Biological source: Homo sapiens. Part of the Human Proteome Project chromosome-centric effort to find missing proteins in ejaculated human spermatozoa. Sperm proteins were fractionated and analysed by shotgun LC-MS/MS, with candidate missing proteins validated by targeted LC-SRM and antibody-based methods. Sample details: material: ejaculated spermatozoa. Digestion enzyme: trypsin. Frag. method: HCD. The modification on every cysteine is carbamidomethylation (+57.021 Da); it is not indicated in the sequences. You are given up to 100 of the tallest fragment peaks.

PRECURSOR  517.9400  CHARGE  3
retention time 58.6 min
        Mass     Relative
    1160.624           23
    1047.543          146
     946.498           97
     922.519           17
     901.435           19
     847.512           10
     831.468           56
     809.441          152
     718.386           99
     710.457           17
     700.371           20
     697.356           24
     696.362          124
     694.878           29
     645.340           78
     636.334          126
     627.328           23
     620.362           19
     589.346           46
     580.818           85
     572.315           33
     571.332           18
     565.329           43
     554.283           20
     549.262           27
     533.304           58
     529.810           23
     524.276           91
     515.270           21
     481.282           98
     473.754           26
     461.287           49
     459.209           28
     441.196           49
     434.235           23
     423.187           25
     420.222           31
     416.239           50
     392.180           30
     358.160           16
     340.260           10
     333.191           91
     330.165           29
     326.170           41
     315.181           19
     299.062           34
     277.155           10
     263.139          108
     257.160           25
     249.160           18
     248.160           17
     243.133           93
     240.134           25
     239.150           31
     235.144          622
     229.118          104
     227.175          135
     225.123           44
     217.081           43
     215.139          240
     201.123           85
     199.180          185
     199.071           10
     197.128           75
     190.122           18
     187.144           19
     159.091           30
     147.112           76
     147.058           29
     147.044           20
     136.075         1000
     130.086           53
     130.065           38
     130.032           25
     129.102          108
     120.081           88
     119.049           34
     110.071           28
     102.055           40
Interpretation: YVELTDLEQKWK - confident
PTMs: none
Calculated monoisotopic mass: 1550.7981 Da
Precursor mass error: +0.1 ppm
Matched intensity: 72%
Bond coverage: 11 of 11
Species: Homo sapiens
Precursor neutral mass: 1550.798 Da
Residues the ladder does not order: none
Fragment assignments:
102.055 → immonium E
129.102 → y1-H2O
130.086 → y1-NH3
136.075 → immonium Y
147.112 → y1
159.091 → immonium W
187.144 → internal LT-CO
197.128 → internal LT-H2O
199.071 → internal TD-H2O
201.123 → internal VE-CO
215.139 → internal LT
217.081 → internal TD
225.123 → internal EL-H2O
229.118 → internal VE
235.144 → a2
243.133 → internal EL
257.160 → internal QK
263.139 → b2
315.181 → y2-H2O
330.165 → internal LTD
333.191 → y2
358.160 → internal DLE
392.180 → b3
416.239 → y6++
459.209 → internal ELTD
461.287 → y3
473.754 → y7++
515.270 → y8-H2O++
524.276 → y8++
571.332 → y4-H2O
572.315 → y4-NH3
580.818 → y9++
589.346 → y4
636.334 → y10-H2O++
645.340 → y10++
694.878 → y11++
700.371 → y5-H2O
718.386 → y5
831.468 → y6
946.498 → y7
1047.543 → y8
1160.624 → y9